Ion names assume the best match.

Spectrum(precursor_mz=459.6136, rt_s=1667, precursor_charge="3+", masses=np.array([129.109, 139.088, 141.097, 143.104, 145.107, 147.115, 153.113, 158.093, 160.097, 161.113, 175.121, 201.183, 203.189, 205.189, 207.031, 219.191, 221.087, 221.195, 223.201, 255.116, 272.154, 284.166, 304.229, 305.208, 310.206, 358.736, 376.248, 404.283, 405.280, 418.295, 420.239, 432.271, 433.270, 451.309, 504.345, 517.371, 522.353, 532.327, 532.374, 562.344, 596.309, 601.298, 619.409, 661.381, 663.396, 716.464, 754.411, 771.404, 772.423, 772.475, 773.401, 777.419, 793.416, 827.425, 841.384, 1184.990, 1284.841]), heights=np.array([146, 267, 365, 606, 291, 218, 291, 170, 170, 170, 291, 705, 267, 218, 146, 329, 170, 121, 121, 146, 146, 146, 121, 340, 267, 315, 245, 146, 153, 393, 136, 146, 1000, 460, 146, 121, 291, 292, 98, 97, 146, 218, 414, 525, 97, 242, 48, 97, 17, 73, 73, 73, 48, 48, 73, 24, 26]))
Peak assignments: 522.353: y2 | 619.409: y3 | 310.206: y3++ | 716.464: y4 | 358.736: y4++ | 433.270: b1 | 661.381: b3 | 405.280: a1 | 504.345: a2
Leading candidate: (+304.21)-QVEPPAK(+304.21)
Match probability: 0.85
Matched intensity: 27% | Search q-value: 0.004 | From protein: Elongation factor 1-delta (EEF1D, P29692) | Order taken from the database: V2-E3, A6-K7

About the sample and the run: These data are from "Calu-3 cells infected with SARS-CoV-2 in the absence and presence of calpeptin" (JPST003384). The sample was taken from Homo sapiens. Sample details: strain: Calu-3; material: cells. The peptides come from proteins digested with trypsin. The instrument in this experiment was TripleTOF 5600.